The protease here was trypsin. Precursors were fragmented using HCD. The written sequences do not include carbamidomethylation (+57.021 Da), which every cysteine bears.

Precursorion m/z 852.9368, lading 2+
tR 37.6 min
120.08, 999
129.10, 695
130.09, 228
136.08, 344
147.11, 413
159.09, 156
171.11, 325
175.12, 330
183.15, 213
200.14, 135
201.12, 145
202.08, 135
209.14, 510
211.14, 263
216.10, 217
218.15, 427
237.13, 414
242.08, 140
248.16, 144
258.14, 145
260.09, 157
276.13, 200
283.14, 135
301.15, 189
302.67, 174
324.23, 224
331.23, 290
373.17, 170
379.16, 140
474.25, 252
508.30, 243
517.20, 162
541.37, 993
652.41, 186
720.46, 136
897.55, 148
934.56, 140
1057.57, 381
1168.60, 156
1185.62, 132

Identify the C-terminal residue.
Lysine, written K.

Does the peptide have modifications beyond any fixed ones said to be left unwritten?
None to report.

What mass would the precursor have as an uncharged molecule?
1703.859 Da, where the mass equals 2 times (m/z − 1.00728).

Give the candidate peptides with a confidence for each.
* IGSDFQCDIQPLLAK	confident, 99%

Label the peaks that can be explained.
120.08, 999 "immonium F"
129.10, 695 "y1-H2O"
130.09, 228 "y1-NH3"
136.08, 344 "?"
147.11, 413 "y1"
159.09, 156 "?"
171.11, 325 "b2"
175.12, 330 "?"
183.15, 213 "internal-PL-CO"
200.14, 135 "y2-H2O"
201.12, 145 "y2-NH3"
202.08, 135 "?"
209.14, 510 "?"
211.14, 263 "internal-PL"
216.10, 217 "?"
218.15, 427 "y2"
237.13, 414 "?"
242.08, 140 "internal-GSD-H2O"
248.16, 144 "?"
258.14, 145 "b3"
260.09, 157 "internal-GSD"
276.13, 200 "internal-FQ"
283.14, 135 "?"
301.15, 189 "?"
302.67, 174 "?"
324.23, 224 "internal-PLL"
331.23, 290 "y3"
373.17, 170 "b4"
379.16, 140 "?"
474.25, 252 "?"
508.30, 243 "?"
517.20, 162 "internal-QCDI"
541.37, 993 "y5"
652.41, 186 "y6-NH3"
720.46, 136 "?"
897.55, 148 "y8"
934.56, 140 "?"
1057.57, 381 "y9"
1168.60, 156 "y10-NH3"
1185.62, 132 "y10"

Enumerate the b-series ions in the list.
b2, b3 and b4.

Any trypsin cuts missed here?
None were missed.

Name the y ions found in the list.
y1, y2, y3, y5, y8, y9 and y10.